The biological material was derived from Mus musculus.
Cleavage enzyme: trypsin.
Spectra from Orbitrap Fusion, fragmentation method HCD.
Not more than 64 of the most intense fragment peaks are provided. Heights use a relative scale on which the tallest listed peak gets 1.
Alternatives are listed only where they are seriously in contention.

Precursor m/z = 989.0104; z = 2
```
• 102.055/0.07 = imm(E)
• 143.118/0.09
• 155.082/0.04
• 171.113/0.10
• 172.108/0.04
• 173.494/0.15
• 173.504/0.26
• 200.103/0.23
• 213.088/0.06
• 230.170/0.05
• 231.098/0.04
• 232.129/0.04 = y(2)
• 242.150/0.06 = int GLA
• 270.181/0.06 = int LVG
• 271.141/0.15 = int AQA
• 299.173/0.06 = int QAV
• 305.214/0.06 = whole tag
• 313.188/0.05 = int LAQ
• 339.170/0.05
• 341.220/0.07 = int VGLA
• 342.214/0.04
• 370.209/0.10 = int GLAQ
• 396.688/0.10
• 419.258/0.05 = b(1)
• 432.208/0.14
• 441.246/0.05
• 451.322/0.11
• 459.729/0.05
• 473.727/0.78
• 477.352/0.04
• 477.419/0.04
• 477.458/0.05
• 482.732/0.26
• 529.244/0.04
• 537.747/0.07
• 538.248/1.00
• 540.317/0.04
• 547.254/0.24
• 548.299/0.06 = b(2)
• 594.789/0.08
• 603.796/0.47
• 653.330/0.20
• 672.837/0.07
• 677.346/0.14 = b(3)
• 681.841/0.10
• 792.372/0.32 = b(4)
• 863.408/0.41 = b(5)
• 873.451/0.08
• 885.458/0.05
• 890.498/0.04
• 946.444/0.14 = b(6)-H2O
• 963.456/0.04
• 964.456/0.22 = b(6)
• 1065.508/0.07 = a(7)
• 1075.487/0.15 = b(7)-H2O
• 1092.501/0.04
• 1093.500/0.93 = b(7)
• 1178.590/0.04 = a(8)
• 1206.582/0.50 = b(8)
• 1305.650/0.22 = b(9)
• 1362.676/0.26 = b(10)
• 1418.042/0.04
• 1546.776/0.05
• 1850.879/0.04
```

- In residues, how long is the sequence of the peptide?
  The peptide has 16 residues.

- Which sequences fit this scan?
  [TMTpro]-NEEDATELVGLAQAVN (prob. 99%)

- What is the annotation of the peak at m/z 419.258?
  m/z 419.258, ion b(1), the first residue (N), charge 1+.